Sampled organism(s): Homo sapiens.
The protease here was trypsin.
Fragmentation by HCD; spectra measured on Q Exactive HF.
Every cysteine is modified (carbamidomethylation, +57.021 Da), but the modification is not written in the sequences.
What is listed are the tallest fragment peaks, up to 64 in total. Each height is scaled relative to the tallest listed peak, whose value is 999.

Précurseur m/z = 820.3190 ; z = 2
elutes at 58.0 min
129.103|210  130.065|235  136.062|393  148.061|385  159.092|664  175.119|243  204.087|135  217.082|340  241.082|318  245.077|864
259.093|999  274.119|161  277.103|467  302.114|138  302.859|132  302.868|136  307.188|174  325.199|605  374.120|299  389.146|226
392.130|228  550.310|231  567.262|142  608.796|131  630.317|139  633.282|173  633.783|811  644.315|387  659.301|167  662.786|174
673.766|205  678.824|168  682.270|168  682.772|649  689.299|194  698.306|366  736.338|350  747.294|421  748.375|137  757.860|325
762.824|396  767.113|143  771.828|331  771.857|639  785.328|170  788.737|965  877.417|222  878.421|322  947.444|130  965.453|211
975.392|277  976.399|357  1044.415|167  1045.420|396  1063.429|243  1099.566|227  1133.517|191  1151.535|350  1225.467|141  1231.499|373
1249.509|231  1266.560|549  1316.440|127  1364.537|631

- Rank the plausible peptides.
  APRPQS(ph)EESWDEE (very high, 99%)

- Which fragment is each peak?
  259.093 -> y(2)-H2O; 159.092 -> W immonium; 325.199 -> b(3); 277.103 -> y(2); 148.061 -> y(1); 374.120 -> y(3)-H2O; 975.392 -> b(8); 550.310 -> b(5); 392.130 -> y(3); 389.146 -> internal SWD; 877.417 -> b(8)-H3PO4; 307.188 -> b(3)-H2O; 633.282 -> b(11)-H3PO4²⁺; 682.270 -> b(11)²⁺; 1044.415 -> b(9)-H2O; 748.375 -> b(7)-H3PO4

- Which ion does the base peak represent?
  Peak at m/z 259.093, assigned y(2)-H2O: the last 2 residues (EE), charge 1+ after loss of water.